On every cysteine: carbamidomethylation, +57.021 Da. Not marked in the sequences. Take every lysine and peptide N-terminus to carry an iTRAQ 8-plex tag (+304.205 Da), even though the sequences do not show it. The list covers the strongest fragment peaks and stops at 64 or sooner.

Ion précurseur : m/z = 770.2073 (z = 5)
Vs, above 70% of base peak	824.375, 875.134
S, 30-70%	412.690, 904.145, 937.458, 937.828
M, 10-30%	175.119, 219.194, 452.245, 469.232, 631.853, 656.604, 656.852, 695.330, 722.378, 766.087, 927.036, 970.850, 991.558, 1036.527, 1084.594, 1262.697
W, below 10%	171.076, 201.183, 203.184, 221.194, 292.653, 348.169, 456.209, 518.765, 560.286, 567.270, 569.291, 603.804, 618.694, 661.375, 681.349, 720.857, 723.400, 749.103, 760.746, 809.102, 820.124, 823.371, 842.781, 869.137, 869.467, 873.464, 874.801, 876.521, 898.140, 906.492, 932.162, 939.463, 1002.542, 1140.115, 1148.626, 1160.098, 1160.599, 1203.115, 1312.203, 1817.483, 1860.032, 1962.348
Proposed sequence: M[+15.9949]DQELVTSPTEQWETGKPTAAAEKDR
Posterior probability: 99%
Chemical formula: C144[13C]21H268N43[15N]3O56S; Theoretical neutral mass: 3845.9874 Da; Precursor mass error: +3.3 ppm; Precursor neutral mass: 3846.000 Da; Residues whose order the peaks leave open: G16-K17, P18-D25
Explained peaks:
175.119	y1
452.245	b1
456.209	int(PTEQ)
567.270	b2
631.853	y9^2
661.375	y13^3
695.330	b3
723.400	y14^3
766.087	y15^3
809.102	y16^3
824.375	b4
842.781	y17^3
873.464	b5-64
875.134	y18^3
876.521	y11^2
904.145	y19^3
927.036	y12^2
937.458	b5
937.828	y20^3
970.850	y21^3
991.558	y13^2
1036.527	b6
1084.594	y14^2
1140.115	y15-17^2
1148.626	y15^2
1160.599	b8-64
1262.697	y9
1312.203	y18^2

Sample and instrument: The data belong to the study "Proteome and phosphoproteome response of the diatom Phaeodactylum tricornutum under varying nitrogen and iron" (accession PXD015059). The sample is from Phaeodactylum tricornutum. Conditions of this sample: material: cells; fraction: fraction 1. Spectra were acquired on LTQ Orbitrap Velos.